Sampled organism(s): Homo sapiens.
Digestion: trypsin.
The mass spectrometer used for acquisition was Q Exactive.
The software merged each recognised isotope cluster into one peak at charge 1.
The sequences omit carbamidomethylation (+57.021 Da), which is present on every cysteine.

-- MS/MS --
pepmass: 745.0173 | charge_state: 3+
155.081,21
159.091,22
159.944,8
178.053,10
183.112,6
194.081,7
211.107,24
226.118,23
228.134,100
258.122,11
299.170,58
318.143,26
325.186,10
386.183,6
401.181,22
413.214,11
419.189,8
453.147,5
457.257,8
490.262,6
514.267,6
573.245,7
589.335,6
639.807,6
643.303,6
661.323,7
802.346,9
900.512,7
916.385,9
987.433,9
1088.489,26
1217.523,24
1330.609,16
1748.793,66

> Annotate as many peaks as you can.
413.214 → y3
573.245 → y4
802.346 → y6
916.385 → y7
987.433 → y8
1088.489 → y9
1217.523 → y10
1330.609 → y11
1748.793 → y15
228.134 → b2
299.170 → b3
211.107 → b2-NH3
155.081 → int. PG
258.122 → int. AW
318.143 → int. PGY
386.183 → int. QAW
661.323 → int. PGYTLE
159.091 → imm. W

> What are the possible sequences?
VQAWPGYTLETANTQCHEK - 99%

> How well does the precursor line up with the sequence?
That is an error of +1.4 ppm, since the calculated m/z is 745.0163.

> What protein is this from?
Repulsive guidance molecule B (RGMB, Q6NW40), residues 343 to 361.

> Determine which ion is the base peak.
m/z 228.134, ion b2, the first 2 residues (VQ), charge 1+.

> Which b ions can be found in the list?
b2 and b3.